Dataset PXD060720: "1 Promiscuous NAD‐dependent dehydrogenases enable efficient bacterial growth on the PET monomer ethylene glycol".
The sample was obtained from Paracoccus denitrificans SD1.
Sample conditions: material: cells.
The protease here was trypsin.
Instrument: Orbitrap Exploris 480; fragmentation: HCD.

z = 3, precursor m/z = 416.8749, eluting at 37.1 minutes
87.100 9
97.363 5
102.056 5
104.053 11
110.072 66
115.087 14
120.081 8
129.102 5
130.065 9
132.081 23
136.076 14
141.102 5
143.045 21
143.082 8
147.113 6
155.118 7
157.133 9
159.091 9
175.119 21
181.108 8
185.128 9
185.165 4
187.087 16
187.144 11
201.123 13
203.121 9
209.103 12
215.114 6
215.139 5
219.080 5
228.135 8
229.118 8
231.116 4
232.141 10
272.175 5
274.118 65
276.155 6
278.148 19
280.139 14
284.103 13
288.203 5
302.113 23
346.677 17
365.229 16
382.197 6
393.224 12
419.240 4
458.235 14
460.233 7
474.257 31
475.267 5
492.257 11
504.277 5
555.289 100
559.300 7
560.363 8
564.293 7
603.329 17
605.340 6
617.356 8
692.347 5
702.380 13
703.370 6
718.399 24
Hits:
  DWLAAHPPEGR 0.99
PTMs: none; Chemical formula: C56H81N17O16; Mass error: -1.5 ppm; Intensity explained: 58%; Bond coverage: 7 of 10; Neutral mass: 1247.603 Da; Order taken from the database: D1-W2, L3-A4, P8-E9
Annotation:
m/z 175.119: y1
m/z 232.141: y2
m/z 458.235: y4
m/z 555.289: y5
m/z 278.148: y5^2
m/z 692.347: y6
m/z 346.677: y6^2
m/z 382.197: y7^2
m/z 474.257: y9^2
m/z 302.113: b2
m/z 215.114: y2-NH3
m/z 284.103: b2-H2O
m/z 274.118: a2
m/z 115.087: int AA-CO
m/z 143.082: int AA
m/z 157.133: int LA-CO
m/z 181.108: int AH-CO
m/z 185.128: int LA
m/z 209.103: int AH
m/z 280.139: int AAH
m/z 393.224: int LAAH
m/z 102.056: imm. E
m/z 110.072: imm. H
m/z 159.091: imm. W